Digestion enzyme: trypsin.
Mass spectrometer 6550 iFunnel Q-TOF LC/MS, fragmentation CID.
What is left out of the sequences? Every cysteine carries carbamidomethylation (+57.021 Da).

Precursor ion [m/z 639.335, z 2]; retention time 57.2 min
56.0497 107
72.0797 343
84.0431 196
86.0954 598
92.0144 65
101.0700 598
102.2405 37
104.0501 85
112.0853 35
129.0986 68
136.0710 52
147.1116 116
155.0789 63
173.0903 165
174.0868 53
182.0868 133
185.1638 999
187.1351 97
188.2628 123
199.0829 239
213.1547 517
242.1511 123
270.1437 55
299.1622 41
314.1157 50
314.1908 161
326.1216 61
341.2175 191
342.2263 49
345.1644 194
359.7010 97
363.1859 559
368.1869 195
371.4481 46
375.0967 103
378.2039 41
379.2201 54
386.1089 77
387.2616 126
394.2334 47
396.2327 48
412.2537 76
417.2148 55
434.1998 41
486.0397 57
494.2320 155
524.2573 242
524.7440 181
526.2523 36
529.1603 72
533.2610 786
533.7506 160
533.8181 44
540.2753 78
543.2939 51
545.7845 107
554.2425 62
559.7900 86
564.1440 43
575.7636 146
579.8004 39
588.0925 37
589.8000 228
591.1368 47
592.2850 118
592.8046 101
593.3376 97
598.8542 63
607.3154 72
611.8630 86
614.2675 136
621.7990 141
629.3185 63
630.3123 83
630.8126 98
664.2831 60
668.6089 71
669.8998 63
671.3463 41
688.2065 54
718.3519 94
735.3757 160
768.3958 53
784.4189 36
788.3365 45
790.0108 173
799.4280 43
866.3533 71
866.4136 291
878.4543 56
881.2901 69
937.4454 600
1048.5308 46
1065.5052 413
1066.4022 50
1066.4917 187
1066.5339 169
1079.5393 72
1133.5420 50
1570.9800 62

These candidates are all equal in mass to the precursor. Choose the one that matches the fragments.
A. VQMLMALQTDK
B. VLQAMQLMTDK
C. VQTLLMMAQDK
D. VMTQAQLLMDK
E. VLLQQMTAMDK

B (VLQAMQLMTDK).

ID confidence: high
Marked peaks:
mz,ion
72.0797,imm(V)
84.0431,imm(Q-NH3)
86.0954,imm(L/I)
101.0700,imm(Q)
104.0501,imm(M)
147.1116,y1
185.1638,a2
242.1511,int(LQ)
341.2175,b3
363.1859,y3
368.1869,y6++
412.2537,b4
494.2320,y4
524.2573,y9-H2O++
524.7440,y9-NH3++
533.2610,y9++
543.2939,b5
589.8000,y10++
607.3154,y5
630.8126,precursor-NH3++
671.3463,b6
718.3519,y6-NH3
735.3757,y6
866.4136,y7
937.4454,y8
1065.5052,y9